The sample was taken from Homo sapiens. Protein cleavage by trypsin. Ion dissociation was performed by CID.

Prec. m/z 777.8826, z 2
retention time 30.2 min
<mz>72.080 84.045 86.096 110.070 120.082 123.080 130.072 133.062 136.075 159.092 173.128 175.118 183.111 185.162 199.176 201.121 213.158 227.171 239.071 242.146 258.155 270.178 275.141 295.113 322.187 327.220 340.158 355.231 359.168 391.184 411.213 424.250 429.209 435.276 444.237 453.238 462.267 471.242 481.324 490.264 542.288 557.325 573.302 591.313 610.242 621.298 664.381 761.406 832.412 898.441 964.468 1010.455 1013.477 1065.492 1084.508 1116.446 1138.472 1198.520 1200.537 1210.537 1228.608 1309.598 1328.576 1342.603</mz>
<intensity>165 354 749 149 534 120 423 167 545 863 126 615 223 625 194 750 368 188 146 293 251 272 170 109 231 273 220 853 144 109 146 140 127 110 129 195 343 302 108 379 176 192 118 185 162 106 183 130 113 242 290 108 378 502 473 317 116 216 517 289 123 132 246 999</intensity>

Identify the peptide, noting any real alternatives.
EVELADSM[+15.9949]QTLFR [0.99]

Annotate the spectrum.
72.080 -> imm V; 84.045 -> imm E-H2O; 86.096 -> imm L/I; 120.082 -> imm F; 175.118 -> y1; 201.121 -> a2; 322.187 -> y2; 435.276 -> y3; 453.238 -> b4-H2O; 471.242 -> b4; 490.264 -> int(QTLF); 542.288 -> b5; 664.381 -> y5; 898.441 -> y7; 1013.477 -> y8; 1084.508 -> y9; 1309.598 -> y11-NH3

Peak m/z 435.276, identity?
Identity of m/z 435.276: y3 - the last 3 residues (LFR), charge 1+.

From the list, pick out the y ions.
y1, y2, y3, y5, y7, y8 and y9.

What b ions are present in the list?
b4 and b5.